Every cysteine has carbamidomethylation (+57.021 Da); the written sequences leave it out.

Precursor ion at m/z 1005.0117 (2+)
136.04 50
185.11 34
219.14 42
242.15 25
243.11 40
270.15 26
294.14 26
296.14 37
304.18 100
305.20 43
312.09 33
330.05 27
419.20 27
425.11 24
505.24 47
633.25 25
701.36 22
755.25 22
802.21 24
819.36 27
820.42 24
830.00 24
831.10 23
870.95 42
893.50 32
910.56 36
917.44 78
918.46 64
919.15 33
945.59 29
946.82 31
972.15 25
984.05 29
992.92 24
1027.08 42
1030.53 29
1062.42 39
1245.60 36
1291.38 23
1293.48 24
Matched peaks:
917.44: y9
505.24: y5
243.11: b2
1245.60: y13
312.09: b3-H2O
1030.53: y10
330.05: b3
242.15: y2-H2O
425.11: b4-H2O
820.42: y8
Proposed sequence: NQSISSFGSAIPSEVSTGLK
Confidence: 90%
Next best: nothing close
Calculated mass: 2008.0113 Da | Explained intensity: 26% | Bonds covered: 7 of 19 | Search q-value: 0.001 | Organism: Trichodesmium erythraeum

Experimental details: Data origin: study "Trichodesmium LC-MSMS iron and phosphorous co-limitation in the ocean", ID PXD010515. Organism: Trichodesmium erythraeum IMS101. The sample: strain: IMS101. Enzymatic digestion was performed using trypsin. Instrument: Orbitrap Fusion. Low-resolution MS/MS; allow 0.5 m/z on fragment masses.